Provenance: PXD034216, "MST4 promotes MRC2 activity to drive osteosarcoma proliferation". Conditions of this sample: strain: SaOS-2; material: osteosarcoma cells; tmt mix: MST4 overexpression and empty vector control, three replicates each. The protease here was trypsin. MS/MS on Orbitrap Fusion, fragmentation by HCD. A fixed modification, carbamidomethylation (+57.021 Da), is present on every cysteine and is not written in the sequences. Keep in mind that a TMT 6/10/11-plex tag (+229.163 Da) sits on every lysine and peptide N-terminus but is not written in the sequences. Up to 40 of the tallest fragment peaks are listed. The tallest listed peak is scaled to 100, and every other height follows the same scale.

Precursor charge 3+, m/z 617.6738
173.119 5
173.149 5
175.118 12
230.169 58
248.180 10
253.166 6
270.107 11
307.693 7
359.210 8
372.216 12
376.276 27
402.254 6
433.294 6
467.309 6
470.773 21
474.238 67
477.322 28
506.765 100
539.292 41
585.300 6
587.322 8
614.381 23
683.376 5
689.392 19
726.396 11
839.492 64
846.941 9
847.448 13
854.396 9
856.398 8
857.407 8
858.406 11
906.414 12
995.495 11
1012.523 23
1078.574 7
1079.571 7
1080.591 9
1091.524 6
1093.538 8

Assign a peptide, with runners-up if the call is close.
1) EDIRPGDPQHTK (confidence 0.99)

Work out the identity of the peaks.
230.17 intact tag, 270.11 int(PGD), 307.69 y3^2, 359.21 b1, 372.22 b4^2, 376.28 y1, 474.24 b2, 477.32 y2, 506.77 b7^2, 587.32 b3, 614.38 y3, 689.39 y10^2, 726.40 b4-17, 839.49 y5, 995.50 b7-17, 1012.52 b7

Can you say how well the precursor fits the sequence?
That is an error of -3.0 ppm, since the calculated m/z is 617.6757.